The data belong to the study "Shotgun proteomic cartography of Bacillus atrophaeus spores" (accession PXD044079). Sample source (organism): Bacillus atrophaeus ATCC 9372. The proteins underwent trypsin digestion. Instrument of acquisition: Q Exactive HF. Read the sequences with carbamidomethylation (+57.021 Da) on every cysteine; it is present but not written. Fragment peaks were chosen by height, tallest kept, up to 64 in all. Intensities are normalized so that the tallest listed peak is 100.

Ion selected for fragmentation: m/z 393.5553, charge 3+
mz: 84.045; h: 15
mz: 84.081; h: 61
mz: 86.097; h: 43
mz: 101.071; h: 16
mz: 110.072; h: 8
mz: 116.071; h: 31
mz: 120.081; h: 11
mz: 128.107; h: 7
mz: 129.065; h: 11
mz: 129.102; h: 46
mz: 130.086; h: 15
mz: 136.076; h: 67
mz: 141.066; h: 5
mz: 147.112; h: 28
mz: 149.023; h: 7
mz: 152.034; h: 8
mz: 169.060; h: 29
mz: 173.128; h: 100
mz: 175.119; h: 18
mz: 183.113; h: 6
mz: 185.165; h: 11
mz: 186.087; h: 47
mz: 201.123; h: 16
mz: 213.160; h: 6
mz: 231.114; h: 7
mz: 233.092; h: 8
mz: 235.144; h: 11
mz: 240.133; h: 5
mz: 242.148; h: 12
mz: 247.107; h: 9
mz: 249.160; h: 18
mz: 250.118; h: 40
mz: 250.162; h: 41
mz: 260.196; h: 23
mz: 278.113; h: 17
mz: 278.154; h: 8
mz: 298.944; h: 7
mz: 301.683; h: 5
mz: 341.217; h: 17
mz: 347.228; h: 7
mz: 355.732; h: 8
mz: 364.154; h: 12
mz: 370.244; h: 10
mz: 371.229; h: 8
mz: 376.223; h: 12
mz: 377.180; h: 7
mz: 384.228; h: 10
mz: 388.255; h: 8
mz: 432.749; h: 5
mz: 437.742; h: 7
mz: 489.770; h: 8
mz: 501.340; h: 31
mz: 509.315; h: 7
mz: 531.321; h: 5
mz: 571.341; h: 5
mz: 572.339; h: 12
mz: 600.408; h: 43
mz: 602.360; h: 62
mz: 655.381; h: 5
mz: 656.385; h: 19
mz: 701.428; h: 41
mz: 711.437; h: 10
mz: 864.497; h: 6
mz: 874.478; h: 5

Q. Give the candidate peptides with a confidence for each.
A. TVNYVGELKR
Confidence in the match: secure

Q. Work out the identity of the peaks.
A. imm E-H2O 84.045; imm K-NH3 84.081; imm L/I 86.097; imm Y 136.076; a2 173.128; y1 175.119; b2-H2O 183.113; b2 201.123; y5²⁺ 301.683; int ELK 371.229; int VNY 377.180; y7²⁺ 432.749; y8²⁺ 489.770; y5 602.360; y6 701.428; y7 864.497

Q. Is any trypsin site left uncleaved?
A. 1 altogether: after K9.